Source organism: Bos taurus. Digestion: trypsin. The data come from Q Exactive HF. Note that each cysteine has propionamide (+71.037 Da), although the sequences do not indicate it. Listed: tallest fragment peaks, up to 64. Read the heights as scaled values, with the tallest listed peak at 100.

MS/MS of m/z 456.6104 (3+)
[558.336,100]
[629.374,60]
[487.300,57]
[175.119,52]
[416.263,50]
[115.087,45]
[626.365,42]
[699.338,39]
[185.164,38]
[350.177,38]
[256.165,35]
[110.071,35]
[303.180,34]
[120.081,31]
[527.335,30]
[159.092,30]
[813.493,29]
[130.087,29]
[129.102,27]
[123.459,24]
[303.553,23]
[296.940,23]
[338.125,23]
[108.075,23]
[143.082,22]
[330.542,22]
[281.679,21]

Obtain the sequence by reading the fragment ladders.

Charge 3+ and m/z 456.6104 put the neutral mass of the precursor at 1366.809 Da.

y ions: C-terminus first, starting mass water plus a proton (19.018):
y1 175.119: +156.101 = R
y2 303.180: +128.061 = Q
y3 416.263: +113.083 = L/I
y4 487.300: +71.037 = A
y5 558.336: +71.036 = A
y6 629.374: +71.038 = A
y8 813.493: +184.119 = a gap that may be A + L/I (this step gives no order)
Mass difference, last y ion to MH+: 554.32 = unidentified residues

b ions, from the N-terminus, starting at a proton (1.007):
b2 143.082: +142.075 = possibly A + A
b3 256.165: +113.083 = L/I
b? 626.365: +370.200 = unidentified residues

Between the cleavages of b 256.165 and y 813.493, by the precursor mass: 299.17 = a gap that may be L/I + W (this step gives no order)
Between the cleavages of b 626.365 and y 813.493, by the precursor mass: 71.03 = A
Between the cleavages of b 626.365 and y 629.374, by the precursor mass: 113.08 = L/I

These singly charged ions give only part of the sequence: (142.075 Da)L(299.17 Da)ALAAALQR. Mass does not tell L from I, so L stands for either.

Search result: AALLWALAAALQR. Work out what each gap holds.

142.075: AA, 142.074 by calculation
299.17: LW, 299.163 by calculation
The whole peptide comes to 1366.809 Da, against 1366.809 measured.

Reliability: near certain
Fragment matches: a2 = 115.087, b2 = 143.082, imm W = 159.092, y1 = 175.119, b3 = 256.165, y2 = 303.180, y3 = 416.263, y4 = 487.300, y5 = 558.336, b6 = 626.365, y6 = 629.374, y8 = 813.493